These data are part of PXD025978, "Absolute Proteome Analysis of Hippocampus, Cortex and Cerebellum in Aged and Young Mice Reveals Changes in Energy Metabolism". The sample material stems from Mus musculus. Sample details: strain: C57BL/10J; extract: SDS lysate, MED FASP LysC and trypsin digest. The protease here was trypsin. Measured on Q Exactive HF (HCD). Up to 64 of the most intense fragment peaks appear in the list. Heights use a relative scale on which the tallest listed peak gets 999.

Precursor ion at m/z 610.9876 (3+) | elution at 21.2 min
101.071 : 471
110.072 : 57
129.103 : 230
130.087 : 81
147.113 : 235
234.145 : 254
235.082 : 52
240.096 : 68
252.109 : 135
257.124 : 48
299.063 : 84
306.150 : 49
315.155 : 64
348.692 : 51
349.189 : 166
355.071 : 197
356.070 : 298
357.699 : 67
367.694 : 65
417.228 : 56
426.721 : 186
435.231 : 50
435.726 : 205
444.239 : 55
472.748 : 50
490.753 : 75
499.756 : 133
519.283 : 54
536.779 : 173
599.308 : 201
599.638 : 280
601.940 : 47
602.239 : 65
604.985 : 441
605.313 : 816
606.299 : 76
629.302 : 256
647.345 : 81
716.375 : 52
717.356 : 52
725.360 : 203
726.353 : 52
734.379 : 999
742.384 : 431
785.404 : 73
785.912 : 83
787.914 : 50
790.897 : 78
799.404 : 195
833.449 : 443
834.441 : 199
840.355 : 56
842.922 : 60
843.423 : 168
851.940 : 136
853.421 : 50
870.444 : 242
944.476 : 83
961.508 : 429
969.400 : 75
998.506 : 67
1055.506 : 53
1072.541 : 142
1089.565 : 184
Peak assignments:
ion	m/z
a1	101.071
y1-18	129.103
y1-17	130.087
y1	147.113
y2	234.145
b2-17	240.096
b2	257.124
b5-18^2	306.150
b5^2	315.155
y6^2	367.694
y7^2	417.228
b7-18^2	426.721
b7^2	435.726
y8-17^2	472.748
b8-18^2	490.753
b8^2	499.756
y9-17^2	536.779
p-18^3	604.985
p-17^3	605.313
b5	629.302
y5	647.345
y6-18	716.375
y6-17	717.356
b6-17	725.360
y6	734.379
b6	742.384
y13^2	787.914
b13-17^2	790.897
b13^2	799.404
y7	833.449
b14^2	842.922
y14^2	851.940
b7-17	853.421
b7	870.444
y8-17	944.476
y8	961.508
b8	998.506
y9-17	1072.541
y9	1089.565
Assignment: QQRDTIQQVSQRESK
Match confidence: confident
Modified residues: none | Share of listed intensity explained: 75% | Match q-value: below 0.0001 | Protein match: Oxidation resistance protein 1 (Oxr1, Q4KMM3) | Protein positions: 509-523 | Protein's organism: Mus musculus | Observed mass: 1829.941 Da